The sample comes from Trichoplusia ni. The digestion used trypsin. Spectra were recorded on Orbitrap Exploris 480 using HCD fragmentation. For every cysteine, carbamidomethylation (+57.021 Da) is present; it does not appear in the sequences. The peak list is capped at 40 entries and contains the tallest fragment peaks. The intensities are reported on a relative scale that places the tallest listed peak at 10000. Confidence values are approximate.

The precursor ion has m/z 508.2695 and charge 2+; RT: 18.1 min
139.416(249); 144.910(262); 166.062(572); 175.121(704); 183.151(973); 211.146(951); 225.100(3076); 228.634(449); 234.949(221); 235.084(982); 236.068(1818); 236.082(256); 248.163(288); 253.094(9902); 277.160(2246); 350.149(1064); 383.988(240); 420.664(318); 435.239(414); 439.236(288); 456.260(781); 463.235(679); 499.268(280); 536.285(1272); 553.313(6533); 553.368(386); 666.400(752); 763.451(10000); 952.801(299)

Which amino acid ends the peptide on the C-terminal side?
Arginine (R)

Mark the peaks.
y1 +R	175.121
y4 +PPS	456.260
y4^2	228.634
y5 +P	553.313
y5^2	277.160
y6 +L	666.400
y7 +P	763.451
b2 +DH	253.094
b3 +P	350.149
b4 +L	463.235
y4-NH3	439.236
y5-NH3	536.285
b2-H2O	235.084
a2	225.100
a4	435.239
prec-H2O^2	499.268
int. PL-CO	183.151
int. PL	211.146

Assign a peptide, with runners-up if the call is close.
DHPLPPPSR [very strong]

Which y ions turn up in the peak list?
y1, y4, y5, y6 and y7.

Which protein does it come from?
E3 ubiquitin-protein ligase (LOC113498820, A0A7E5W2M6), residues 1434 to 1442.

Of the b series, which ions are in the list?
b2, b3 and b4.